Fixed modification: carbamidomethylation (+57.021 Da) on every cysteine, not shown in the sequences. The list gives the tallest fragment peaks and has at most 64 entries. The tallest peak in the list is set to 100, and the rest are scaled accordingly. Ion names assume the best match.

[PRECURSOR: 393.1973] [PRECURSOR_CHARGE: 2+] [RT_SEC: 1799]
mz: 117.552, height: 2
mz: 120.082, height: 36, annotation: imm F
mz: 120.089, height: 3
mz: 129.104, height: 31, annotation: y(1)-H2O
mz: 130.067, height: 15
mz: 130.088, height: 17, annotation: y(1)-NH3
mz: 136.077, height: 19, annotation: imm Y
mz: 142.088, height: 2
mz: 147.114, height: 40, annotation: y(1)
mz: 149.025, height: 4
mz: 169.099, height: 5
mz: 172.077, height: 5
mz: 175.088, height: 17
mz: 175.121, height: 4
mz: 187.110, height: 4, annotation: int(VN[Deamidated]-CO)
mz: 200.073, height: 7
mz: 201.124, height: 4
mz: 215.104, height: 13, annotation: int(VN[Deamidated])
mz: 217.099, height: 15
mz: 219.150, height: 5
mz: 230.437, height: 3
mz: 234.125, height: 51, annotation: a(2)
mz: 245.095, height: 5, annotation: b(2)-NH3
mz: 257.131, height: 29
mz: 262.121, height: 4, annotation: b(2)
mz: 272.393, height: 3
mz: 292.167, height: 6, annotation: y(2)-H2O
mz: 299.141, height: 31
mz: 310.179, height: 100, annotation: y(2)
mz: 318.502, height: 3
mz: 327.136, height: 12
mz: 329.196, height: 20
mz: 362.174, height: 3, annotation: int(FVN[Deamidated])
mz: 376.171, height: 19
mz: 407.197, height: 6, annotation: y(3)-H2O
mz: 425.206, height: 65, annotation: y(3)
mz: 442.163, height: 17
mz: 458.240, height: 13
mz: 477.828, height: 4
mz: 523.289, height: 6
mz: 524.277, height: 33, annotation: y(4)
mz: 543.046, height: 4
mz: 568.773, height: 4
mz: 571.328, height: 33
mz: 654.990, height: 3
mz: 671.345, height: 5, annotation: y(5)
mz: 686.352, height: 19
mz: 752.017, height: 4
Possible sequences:
#1 NFVN[Deamidated]YK [99%]
PTMs: deamidation on N4 | Elemental formula: C37H52N8O11 | Calculated mass: 784.3756 Da | Backbone bonds with an ion: 5 of 5 | Source protein: E3 ubiquitin-protein ligase rififylin (RFFL, Q8WZ73) | Protein positions: 265-270 | Precursor neutral mass: 784.380 Da | Order not shown by the fragments: none

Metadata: The sample under study is from Homo sapiens. Digested with trypsin. Fragmentation was carried out by HCD.